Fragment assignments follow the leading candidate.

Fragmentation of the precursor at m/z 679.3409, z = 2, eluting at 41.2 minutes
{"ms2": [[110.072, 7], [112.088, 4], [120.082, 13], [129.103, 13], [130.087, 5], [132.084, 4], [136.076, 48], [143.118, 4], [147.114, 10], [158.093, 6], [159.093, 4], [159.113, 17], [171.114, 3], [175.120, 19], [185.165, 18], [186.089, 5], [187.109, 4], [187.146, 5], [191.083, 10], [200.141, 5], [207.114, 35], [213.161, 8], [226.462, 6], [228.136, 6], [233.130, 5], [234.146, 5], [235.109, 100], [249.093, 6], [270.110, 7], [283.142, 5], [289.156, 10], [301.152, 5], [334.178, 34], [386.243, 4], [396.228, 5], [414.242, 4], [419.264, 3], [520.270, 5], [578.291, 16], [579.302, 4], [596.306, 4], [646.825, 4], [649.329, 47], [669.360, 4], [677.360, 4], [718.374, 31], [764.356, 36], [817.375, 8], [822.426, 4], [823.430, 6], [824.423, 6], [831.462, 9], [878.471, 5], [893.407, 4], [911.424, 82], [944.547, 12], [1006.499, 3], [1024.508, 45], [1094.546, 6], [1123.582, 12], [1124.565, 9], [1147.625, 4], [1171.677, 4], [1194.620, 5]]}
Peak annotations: 175.12 [y1+]; 578.29 [y6+]; 649.33 [y7+]; 764.36 [y8+]; 911.42 [y9+]; 1024.51 [y10+]; 1123.58 [y11+]; 1194.62 [y12+]; 235.11 [b2+]; 334.18 [b3+]; 158.09 [y1-NH3+]; 893.41 [y9-H2O+]; 1006.50 [y10-H2O+]; 207.11 [a2+]; 143.12 [int. AV-CO]; 171.11 [int. AV]; 185.17 [int. VI-CO]; 213.16 [int. VI]; 112.09 [imm. R-NH3]; 120.08 [imm. F]; 136.08 [imm. Y]
Hits:
* YAVIFDAGSTGTR [0.99]
Calculated monoisotopic mass: 1356.6674 Da
Precursor error: -0.1 ppm
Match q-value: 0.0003
Measured neutral mass: 1356.667 Da
Order not fixed by the main ion series: G8-T12

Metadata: Peptides were generated by digestion with trypsin. Ion dissociation was performed by HCD.